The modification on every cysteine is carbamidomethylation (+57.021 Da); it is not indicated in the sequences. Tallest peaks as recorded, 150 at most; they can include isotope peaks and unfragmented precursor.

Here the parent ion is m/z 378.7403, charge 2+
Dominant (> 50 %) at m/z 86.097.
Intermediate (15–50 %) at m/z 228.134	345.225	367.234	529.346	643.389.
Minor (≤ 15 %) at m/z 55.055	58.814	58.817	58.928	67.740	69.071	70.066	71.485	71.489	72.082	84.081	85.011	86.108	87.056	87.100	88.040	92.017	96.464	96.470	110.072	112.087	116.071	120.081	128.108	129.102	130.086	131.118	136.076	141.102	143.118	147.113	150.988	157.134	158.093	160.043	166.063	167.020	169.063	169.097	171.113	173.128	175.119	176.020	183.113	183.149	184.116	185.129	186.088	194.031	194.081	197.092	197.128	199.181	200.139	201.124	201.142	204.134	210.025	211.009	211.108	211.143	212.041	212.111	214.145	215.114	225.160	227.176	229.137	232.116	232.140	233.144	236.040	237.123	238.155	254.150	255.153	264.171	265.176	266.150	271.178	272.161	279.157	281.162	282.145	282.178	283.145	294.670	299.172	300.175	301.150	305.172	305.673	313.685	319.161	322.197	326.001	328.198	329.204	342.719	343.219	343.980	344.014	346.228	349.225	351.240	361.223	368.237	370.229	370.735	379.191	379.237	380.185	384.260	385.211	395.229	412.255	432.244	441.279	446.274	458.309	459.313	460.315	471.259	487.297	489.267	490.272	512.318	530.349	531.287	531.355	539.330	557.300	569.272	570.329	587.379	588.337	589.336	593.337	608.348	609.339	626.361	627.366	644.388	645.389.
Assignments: 175.12 y1 | 232.14 y2 | 345.23 y3 | 458.31 y4 | 529.35 y5 | 643.39 y6 | 322.20 y6²⁺ | 228.13 b2 | 299.17 b3 | 412.26 b4 | 158.09 y1-NH3 | 215.11 y2-NH3 | 328.20 y3-NH3 | 441.28 y4-NH3 | 512.32 y5-NH3 | 626.36 y6-NH3 | 313.69 y6-NH3²⁺ | 211.11 b2-NH3 | 281.16 b3-H2O | 282.15 b3-NH3 | 395.23 b4-NH3 | 200.14 a2 | 271.18 a3 | 384.26 a4 | 370.23 precursor-NH3²⁺ | 143.12 int. IG-CO | 157.13 int. AI-CO | 171.11 int. IG | 185.13 int. AI | 186.09 int. NA | 199.18 int. II-CO | 227.18 int. II | 86.10 Imm-L/I | 87.06 Imm-N | 112.09 Imm-R-NH3 | 87.10 Imm-L/I 13C | 201.14 a2 13C | 212.11 b2-NH3 13C | 229.14 b2 13C | 233.14 y2 13C | 283.15 b3-NH3 13C | 300.18 b3 13C | 329.20 y3-NH3 13C | 346.23 y3 13C | 459.31 y4 13C | 460.32 y4 13C2 | 530.35 y5 13C | 531.36 y5 13C2 | 627.37 y6-NH3 13C | 644.39 y6 13C | 645.39 y6 13C2
Leading candidate: LNAIIGR
P(correct): 99%
PTMs: none
Chemical formula: C33H61N11O9
Error: +0.9 ppm
Backbone bonds with an ion: 6 of 6
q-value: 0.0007
Observed mass: 755.466 Da
Order not fixed by the main ion series: none

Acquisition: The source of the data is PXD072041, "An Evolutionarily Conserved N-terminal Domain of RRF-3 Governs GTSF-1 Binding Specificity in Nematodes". Species listed for the study: Caenorhabditis briggsae and Pristionchus pacificus. Sample conditions: material: whole animals (gravid adults); genotype: wild type; treatment: IgG control (rabbit IgG); time: adult; extract: immunoprecipitation. Digestion was done with trypsin. Tandem mass spectra were obtained on Q Exactive Plus by means of HCD fragmentation.